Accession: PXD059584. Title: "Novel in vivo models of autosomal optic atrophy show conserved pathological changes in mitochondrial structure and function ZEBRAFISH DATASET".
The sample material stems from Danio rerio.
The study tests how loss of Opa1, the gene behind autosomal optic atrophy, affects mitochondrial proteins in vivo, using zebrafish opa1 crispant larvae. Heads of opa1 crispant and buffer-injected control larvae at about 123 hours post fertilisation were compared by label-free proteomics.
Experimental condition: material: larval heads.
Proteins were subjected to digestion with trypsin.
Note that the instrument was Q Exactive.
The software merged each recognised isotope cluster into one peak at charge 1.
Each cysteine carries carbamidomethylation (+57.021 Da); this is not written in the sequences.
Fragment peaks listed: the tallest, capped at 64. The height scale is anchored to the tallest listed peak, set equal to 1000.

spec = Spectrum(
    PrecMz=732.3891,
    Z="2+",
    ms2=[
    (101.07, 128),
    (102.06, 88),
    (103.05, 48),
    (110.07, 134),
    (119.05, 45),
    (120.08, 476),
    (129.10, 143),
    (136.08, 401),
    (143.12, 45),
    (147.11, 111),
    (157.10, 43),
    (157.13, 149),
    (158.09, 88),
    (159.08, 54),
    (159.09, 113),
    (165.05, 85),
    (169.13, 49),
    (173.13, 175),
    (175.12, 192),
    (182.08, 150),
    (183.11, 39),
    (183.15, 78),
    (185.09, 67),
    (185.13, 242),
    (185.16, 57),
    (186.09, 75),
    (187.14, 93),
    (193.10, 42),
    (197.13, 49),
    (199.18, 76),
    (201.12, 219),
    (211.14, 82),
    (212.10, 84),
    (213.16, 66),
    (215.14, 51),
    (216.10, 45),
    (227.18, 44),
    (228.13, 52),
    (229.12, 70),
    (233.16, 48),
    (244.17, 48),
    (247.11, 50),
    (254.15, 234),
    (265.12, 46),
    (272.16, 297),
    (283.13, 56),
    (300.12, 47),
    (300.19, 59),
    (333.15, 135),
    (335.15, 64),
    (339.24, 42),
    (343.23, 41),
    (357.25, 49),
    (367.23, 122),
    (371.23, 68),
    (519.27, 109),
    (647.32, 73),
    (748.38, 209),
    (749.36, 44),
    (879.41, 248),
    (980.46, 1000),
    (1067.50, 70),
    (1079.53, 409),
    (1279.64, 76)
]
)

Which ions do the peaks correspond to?
175.12 = y1, 335.15 = y2, 519.27 = y4, 647.32 = y5, 748.38 = y6, 879.41 = y7, 980.46 = y8, 1079.53 = y9, 1279.64 = y11, 185.13 = b2, 272.16 = b3, 158.09 = y1-NH3, 254.15 = b3-H2O, 367.23 = b4-H2O, 157.13 = a2, 244.17 = a3, 159.08 = internal AS, 173.13 = internal SL-CO, 183.11 = internal SL-H2O, 185.16 = internal LV-CO, 201.12 = internal SL, 213.16 = internal LV, 300.19 = internal SLV, 371.23 = internal ASLV, 101.07 = immonium Q

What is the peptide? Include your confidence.
* LASLVTMTQALCR (high)

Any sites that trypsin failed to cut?
None present.

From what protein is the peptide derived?
Myosin heavy chain, fast skeletal muscle (zgc:66156, A0AB32TF38), residues 784 to 796; number of other genes with the same peptide: 6.

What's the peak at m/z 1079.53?
The peak at m/z 1079.53 is y9: the last 9 residues (VTMTQALCR), charge 1+.

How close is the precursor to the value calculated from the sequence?
A theoretical m/z of 732.3891 puts the error at 0.0 ppm.